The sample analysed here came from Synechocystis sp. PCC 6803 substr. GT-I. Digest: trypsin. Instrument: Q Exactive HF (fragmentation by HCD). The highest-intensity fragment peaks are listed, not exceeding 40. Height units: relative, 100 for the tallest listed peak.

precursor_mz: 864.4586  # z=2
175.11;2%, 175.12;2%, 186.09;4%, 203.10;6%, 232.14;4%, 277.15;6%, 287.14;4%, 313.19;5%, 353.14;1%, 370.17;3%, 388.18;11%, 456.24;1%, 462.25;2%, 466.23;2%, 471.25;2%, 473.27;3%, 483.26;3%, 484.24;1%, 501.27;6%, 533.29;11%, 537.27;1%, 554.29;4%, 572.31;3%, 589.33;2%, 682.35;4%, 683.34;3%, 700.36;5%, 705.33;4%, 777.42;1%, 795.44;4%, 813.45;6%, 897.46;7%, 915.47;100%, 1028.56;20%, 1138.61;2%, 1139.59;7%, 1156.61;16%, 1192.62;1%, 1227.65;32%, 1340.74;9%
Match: TTGQIAQIPIGDAMVGR [almost certain, 99%]
Molecular formula: C73H126N22O24S
Monoisotopic mass: 1726.9036 Da
Error: -0.6 ppm
Explained intensity: 94%
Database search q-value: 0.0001
Fragment ions: [(915.47, "y9"), (1227.65, "y12"), (1028.56, "y10"), (1156.61, "y11"), (533.29, "y5"), (388.18, "b4"), (1340.74, "y13"), (897.46, "y9-18"), (1139.59, "y11-17"), (203.10, "b2"), (501.27, "b5"), (813.45, "b8"), (700.36, "b7"), (313.19, "internal QIA"), (705.33, "y7"), (287.14, "internal TGQ"), (682.35, "b7-18"), (186.09, "internal GQ"), (232.14, "y2"), (554.29, "b6-18"), (795.44, "b8-18"), (483.26, "b5-18"), (473.27, "a5"), (572.31, "b6"), (683.34, "b7-17"), (370.17, "b4-18"), (175.12, "y1"), (1138.61, "y11-18"), (462.25, "y4"), (175.11, "a2"), (484.24, "b5-17")]